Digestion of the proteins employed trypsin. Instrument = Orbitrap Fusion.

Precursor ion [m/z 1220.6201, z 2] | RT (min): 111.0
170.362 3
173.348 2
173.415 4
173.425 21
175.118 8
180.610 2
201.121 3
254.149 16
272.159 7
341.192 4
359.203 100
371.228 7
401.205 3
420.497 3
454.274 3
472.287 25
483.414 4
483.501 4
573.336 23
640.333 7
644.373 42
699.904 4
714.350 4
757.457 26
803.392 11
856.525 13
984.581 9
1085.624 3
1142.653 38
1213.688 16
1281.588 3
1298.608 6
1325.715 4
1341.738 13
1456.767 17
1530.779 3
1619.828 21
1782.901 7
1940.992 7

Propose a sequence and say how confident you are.
ASIVEGTYYDQAGTQVIATIPSR [0.99]

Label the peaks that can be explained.
175.118 -> y1 | 359.203 -> y3 | 472.287 -> y4 | 573.336 -> y5 | 644.373 -> y6 | 757.457 -> y7 | 856.525 -> y8 | 984.581 -> y9 | 1085.624 -> y10 | 1142.653 -> y11 | 1213.688 -> y12 | 1341.738 -> y13 | 1456.767 -> y14 | 1619.828 -> y15 | 1782.901 -> y16 | 1940.992 -> y18 | 272.159 -> b3 | 371.228 -> b4 | 341.192 -> y3-H2O | 454.274 -> y4-H2O | 254.149 -> b3-H2O | 640.333 -> b7-H2O | 803.392 -> b8-H2O | 201.121 -> internal-SI

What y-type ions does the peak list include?
y1, y3, y4, y5, y6, y7, y8, y9, y10, y11, y12, y13, y14, y15, y16 and y18.

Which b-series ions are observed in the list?
b3 and b4.